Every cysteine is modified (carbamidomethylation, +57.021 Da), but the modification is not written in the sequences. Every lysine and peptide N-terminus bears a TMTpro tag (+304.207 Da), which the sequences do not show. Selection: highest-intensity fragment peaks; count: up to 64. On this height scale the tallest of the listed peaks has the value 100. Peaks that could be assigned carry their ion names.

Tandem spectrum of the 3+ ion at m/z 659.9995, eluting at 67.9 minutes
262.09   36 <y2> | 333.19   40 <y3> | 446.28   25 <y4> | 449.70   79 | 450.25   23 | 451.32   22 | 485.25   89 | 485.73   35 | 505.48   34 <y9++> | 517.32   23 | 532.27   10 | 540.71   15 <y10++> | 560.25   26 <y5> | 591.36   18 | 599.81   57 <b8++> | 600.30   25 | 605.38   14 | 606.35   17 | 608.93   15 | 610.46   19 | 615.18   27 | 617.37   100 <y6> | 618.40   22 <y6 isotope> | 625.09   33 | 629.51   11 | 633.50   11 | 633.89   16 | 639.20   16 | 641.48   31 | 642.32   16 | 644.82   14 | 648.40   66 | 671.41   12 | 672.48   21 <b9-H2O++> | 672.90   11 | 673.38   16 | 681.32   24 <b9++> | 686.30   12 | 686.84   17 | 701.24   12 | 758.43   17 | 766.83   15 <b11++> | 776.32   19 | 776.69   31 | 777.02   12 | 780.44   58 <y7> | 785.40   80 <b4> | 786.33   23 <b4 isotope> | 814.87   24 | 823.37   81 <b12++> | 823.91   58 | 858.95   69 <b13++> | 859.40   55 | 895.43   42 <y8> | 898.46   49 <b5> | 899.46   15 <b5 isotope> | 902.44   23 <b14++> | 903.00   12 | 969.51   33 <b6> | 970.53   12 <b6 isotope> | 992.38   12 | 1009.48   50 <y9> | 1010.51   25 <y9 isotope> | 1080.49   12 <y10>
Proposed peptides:
1) YTSELANDYGNLASR	high
Calculated monoisotopic mass: 1976.9764 Da; Mass error: +0.1 ppm; Matched intensity: 51%; Bonds covered: 11 of 14; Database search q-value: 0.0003; Protein: Methionine--tRNA ligase (metG, A0ABY3WHZ4); Order not shown by the fragments: Y1-E4

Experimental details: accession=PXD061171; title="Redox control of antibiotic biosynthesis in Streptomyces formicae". Species sampled: Streptomyces formicae. Sample conditions: material: whole-cell biomass; medium: SFM agar; time: 5 days growth. Proteolysis was carried out with trypsin. Acquisition: CID on Orbitrap Eclipse. MS2 resolution: low (0.5 m/z tolerance).